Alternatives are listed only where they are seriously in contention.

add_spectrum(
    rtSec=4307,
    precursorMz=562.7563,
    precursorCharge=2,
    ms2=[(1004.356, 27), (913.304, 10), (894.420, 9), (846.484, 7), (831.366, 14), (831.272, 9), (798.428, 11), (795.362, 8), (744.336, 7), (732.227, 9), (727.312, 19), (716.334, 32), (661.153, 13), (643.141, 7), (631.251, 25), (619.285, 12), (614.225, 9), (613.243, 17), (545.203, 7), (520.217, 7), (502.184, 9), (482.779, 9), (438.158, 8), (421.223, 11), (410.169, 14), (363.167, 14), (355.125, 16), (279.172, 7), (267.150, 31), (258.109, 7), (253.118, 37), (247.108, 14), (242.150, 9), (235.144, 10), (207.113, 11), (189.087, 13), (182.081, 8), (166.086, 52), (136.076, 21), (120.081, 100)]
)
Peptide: QENMQIQSF, 99%
Modified residues: none
Calculated mass: 1123.4968 Da
Error: +1.1 ppm
Share of listed intensity explained: 47%
Backbone bonds with an ion: 5 of 8
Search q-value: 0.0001
Source protein: Spatacsin (SPG11, Q96JI7)
Location: 805-813
Observed mass: 1123.498 Da
Peak labels: [(120.081, "Imm-F"), (166.086, "y1"), (242.150, "QI internal"), (253.118, "y2"), (258.109, "b2"), (355.125, "b3-NH3"), (363.167, "y3-H2O"), (613.243, "b5-H2O"), (614.225, "b5-NH3"), (631.251, "b5"), (727.312, "b6-NH3"), (744.336, "b6")]

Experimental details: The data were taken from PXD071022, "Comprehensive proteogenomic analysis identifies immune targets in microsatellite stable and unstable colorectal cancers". Sample organism: Homo sapiens. The sample: material: primary tumor tissue (sigmoid colon); clinical group: colon adenocarcinoma; extract: HLA class I peptides (W6/32 immunoprecipitation). Digestion enzyme: none used. Note that the instrument was Orbitrap Ascend.